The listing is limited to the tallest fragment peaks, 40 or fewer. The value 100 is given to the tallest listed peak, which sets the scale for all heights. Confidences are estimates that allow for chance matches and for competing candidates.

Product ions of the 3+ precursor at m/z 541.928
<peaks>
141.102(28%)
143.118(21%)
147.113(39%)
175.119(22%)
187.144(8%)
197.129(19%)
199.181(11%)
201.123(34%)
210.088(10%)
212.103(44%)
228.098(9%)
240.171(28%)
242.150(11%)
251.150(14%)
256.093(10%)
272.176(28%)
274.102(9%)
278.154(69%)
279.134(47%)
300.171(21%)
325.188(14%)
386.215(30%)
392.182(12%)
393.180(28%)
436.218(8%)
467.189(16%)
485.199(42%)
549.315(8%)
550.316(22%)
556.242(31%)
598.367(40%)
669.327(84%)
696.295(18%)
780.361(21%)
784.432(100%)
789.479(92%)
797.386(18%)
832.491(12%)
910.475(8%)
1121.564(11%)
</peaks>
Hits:
  DGTAGTPNLQLYDMK 99%
Molecular formula: C69H110N18O25S; Calculated mass: 1622.7610 Da; Bond coverage: 9 of 14; Source protein: Eukaryotic translation initiation factor 2A (Eif2a, Q8BJW6); Position in protein: 101-115; Protein's organism: Mus musculus; Observed mass: 1622.762 Da
Interpreted peaks: 147.113 y1, 256.093 b3-H2O, 274.102 b3, 278.154 y2, 325.188 internal-PNL, 392.182 internal-LYD, 393.180 y3, 485.199 b6-H2O, 556.242 y4, 669.327 y5, 696.295 b8-H2O, 780.361 y6-NH3, 797.386 y6, 910.475 y7, 1121.564 y9

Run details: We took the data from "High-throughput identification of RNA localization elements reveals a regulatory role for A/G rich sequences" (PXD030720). This one is from Mus musculus. Experimental condition: material: RNA pull-down eluate from differentiated neuronal cell lysate; extract: desthiobiotinylated RNA affinity purification. The protease here was trypsin. The mass spectrometer used for acquisition was Q Exactive HF. Charge deconvolution was applied to those fragments whose charge was readable.